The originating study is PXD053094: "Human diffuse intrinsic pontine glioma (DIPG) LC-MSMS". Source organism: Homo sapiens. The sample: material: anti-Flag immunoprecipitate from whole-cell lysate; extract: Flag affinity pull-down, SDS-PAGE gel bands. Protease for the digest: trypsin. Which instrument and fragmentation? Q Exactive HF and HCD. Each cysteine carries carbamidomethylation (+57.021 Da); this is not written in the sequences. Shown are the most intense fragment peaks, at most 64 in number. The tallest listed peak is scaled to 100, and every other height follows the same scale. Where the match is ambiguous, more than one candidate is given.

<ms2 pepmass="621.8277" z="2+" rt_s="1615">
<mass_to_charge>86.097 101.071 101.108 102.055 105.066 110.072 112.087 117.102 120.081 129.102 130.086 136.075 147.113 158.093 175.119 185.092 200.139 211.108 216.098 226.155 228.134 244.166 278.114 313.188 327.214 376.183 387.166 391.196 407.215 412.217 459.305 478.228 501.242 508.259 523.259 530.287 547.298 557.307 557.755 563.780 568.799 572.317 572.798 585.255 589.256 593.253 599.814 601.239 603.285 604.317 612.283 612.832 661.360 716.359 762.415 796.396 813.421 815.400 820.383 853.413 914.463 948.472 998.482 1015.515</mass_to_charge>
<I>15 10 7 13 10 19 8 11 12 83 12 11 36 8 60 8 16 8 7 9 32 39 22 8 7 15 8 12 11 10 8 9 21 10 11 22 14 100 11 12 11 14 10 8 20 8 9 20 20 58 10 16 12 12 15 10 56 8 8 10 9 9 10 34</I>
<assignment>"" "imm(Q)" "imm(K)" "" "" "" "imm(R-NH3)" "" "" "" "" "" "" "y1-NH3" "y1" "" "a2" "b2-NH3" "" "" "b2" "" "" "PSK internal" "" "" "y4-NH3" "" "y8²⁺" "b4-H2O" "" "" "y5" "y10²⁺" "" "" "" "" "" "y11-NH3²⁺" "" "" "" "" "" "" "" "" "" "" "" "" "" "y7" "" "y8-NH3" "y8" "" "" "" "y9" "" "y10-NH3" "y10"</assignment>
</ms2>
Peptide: VQTTPSKPGGDR 99%
Calculated mass: 1241.6364 Da; Precursor error: +3.6 ppm; Cleavages seen: 6 of 11; Protein's organism: Homo sapiens